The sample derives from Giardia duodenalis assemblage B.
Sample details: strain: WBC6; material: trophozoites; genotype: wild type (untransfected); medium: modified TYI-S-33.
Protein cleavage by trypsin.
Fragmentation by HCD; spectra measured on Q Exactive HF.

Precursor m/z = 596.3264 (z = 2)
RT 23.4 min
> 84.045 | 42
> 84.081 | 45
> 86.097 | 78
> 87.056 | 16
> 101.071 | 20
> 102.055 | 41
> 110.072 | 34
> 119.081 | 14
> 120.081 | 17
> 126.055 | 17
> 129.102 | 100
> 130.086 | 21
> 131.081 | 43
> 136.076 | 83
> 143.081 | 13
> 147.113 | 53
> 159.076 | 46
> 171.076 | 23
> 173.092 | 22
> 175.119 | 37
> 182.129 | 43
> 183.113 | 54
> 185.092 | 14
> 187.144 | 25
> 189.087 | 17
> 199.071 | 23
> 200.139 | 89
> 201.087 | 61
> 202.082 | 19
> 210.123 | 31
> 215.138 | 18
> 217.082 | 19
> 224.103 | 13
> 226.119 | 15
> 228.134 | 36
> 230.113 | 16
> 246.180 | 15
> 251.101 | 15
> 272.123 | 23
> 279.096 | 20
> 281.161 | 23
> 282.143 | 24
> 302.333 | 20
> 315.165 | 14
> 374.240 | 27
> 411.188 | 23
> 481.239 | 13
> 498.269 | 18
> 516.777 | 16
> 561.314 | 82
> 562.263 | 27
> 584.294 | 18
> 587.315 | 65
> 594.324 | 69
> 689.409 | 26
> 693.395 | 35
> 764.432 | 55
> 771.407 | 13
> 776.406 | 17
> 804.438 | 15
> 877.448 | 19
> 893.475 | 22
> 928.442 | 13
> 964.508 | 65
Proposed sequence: QVAEAVGYGAVK
Posterior probability: 90%
Chemical formula: C53H86N14O17
Error: +7.3 ppm
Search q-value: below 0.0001
Precursor neutral mass: 1190.638 Da
Fragment assignments: 147.113 (y1+) | 246.180 (y2+) | 374.240 (y4+) | 594.324 (y6+) | 693.395 (y7+) | 764.432 (y8+) | 893.475 (y9+) | 964.508 (y10+) | 228.134 (b2+) | 129.102 (y1-H2O+) | 130.086 (y1-NH3+) | 210.123 (b2-H2O+) | 281.161 (b3-H2O+) | 282.143 (b3-NH3+) | 411.188 (b4-NH3+) | 481.239 (b5-H2O+) | 928.442 (b10-H2O+) | 101.071 (a1+) | 200.139 (a2+) | 587.315 (precursor-H2O++) | 272.123 (internal AEA) | 84.045 (imm E-H2O) | 84.081 (imm K-NH3) | 102.055 (imm E) | 136.076 (imm Y)